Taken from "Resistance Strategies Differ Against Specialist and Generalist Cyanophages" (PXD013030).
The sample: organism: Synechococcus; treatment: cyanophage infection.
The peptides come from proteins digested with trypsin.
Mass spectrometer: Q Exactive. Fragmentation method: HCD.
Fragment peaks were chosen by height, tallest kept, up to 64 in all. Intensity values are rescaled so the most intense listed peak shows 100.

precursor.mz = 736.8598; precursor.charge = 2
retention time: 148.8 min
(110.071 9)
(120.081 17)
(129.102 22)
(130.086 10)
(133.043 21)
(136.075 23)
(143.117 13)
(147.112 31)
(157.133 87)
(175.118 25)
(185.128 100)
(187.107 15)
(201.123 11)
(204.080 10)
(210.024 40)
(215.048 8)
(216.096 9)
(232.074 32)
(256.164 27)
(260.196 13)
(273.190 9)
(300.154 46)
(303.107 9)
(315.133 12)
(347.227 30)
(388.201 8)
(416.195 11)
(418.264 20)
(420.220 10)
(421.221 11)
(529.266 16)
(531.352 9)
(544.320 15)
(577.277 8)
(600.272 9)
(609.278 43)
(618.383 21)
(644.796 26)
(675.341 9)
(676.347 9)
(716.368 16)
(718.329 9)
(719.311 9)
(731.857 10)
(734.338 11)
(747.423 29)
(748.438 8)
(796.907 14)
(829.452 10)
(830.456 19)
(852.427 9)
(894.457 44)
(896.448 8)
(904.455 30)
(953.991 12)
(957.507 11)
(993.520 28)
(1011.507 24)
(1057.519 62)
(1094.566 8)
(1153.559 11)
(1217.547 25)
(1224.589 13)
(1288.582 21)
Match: LAAC[Carbamidomethyl]YM[Oxidation]ESLASLK
Assignment confidence: 99%
Modifications: carbamidomethylation on C4 and oxidation on M6
Molecular formula: C63H105N15O21S2
Calculated mass: 1471.7051 Da
Precursor error: -0.0 ppm
Matched intensity: 64%
Residues the ladder does not order: L1-A2
Annotated peaks:
* 147.112 = y1
* 260.196 = y2
* 347.227 = y3
* 418.264 = y4
* 531.352 = y5
* 618.383 = y6
* 747.423 = y7
* 894.457 = y8
* 1057.519 = y9
* 529.266 = y9++
* 1217.547 = y10
* 609.278 = y10++
* 1288.582 = y11
* 644.796 = y11++
* 185.128 = b2
* 256.164 = b3
* 416.195 = b4
* 129.102 = y1-H2O
* 130.086 = y1-NH3
* 830.456 = y8-CH4SO
* 993.520 = y9-CH4SO
* 577.277 = y10-CH4SO++
* 600.272 = y10-H2O++
* 1224.589 = y11-CH4SO
* 157.133 = a2
* 388.201 = a4
* 201.123 = int SL
* 204.080 = int AC[Carbamidomethyl]-CO
* 232.074 = int AC[Carbamidomethyl]
* 133.043 = imm(C(cam))
* 136.075 = imm(Y)
Apparently also in the isolation window: ALDVSQLQEQHQLGDAQLGR, charge 3, m/z 736.04; its peaks: y1 175.118, b3 300.154, y5 544.320, y7 716.368, y8 829.452, y9 957.507, y10 1094.566